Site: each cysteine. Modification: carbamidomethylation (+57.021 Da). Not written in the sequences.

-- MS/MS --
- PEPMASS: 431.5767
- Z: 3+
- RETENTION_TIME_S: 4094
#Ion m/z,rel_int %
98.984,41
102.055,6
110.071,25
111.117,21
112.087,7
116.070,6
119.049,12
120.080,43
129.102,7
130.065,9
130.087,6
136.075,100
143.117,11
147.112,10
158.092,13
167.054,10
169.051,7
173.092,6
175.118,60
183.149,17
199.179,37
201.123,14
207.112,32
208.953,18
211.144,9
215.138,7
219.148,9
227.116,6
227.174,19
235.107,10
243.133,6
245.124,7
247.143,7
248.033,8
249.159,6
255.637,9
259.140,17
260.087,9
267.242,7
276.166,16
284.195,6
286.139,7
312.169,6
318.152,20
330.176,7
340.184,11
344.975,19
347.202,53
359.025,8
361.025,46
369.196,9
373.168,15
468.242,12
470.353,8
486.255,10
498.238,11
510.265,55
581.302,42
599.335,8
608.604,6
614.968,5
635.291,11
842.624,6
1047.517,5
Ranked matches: {"LILSDGLAYATR": "99%"}
Modifications: none | Elemental formula: C58H97N15O18 | Error: -4.1 ppm | Share of listed intensity explained: 51% | Cleavages seen: 7 of 11 | Source protein: Probable cytosol aminopeptidase (pepA, A0A0K2G6Y2) | Location: 357-368 | Organism: Nitrospira moscoviensis | Neutral mass: 1291.708 Da | Residues whose order the peaks leave open: L3-G6
What each peak is:
| m/z | ion |
|---|---|
| 175.118 | y1 |
| 276.166 | y2 |
| 347.202 | y3 |
| 510.265 | y4 |
| 255.637 | y4++ |
| 581.302 | y5 |
| 227.174 | b2 |
| 599.335 | b6 |
| 158.092 | y1-NH3 |
| 259.140 | y2-NH3 |
| 330.176 | y3-NH3 |
| 199.179 | a2 |
| 173.092 | int AT |
| 201.123 | int LS |
| 207.112 | int AY-CO |
| 235.107 | int AY |
| 260.087 | int SDG |
| 286.139 | int DGL |
| 373.168 | int LSDG |
| 112.087 | immonium R-NH3 |
| 136.075 | immonium Y |

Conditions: Organism(s): Nitrospira moscoviensis. Sample details: run type: fraction series; strain: M-1; genome: NZ_CP011801.1; material: cells; medium: NOB mineral salts medium with nitrite; setting: membrane bioreactor, steady state; extract: soluble protein fraction, high pH reversed-phase fractionated; fraction: high pH fraction 6. Proteolysis was carried out with trypsin. Acquired on Q Exactive.